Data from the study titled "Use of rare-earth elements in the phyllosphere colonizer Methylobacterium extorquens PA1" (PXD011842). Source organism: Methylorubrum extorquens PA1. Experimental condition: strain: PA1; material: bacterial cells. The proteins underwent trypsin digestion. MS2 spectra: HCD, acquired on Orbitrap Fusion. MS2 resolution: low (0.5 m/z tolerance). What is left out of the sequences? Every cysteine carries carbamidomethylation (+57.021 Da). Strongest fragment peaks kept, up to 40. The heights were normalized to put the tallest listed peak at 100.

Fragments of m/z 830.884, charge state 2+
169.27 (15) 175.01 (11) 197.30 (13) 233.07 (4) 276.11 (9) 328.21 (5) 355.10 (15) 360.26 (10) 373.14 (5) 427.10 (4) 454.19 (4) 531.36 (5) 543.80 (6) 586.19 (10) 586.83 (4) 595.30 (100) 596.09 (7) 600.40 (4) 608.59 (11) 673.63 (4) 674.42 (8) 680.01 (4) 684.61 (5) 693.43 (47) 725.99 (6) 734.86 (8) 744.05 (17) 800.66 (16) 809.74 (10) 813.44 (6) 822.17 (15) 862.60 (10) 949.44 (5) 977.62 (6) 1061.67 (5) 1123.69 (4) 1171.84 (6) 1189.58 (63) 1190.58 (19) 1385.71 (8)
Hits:
* [+43.0058]-MTPVPDDTQASDGRK (probable, 90%)
Modified residues: carbamylation on the N-terminus
Intensity explained: 67%
Bond coverage: 7 of 14
Residues whose order the peaks leave open: P5-D6, T8-D12, G13-K15
Peak assignments: [(175.01, "b1"), (276.11, "b2"), (355.10, "b3-H2O"), (360.26, "y3"), (373.14, "b3"), (454.19, "b4-H2O"), (595.30, "y11(2+)"), (693.43, "y13(2+)"), (734.86, "y14-H2O(2+)"), (744.05, "y14(2+)"), (822.17, "precursor-H2O(2+)"), (862.60, "y8"), (977.62, "y9"), (1189.58, "y11"), (1190.58, "y11 isotope"), (1385.71, "y13")]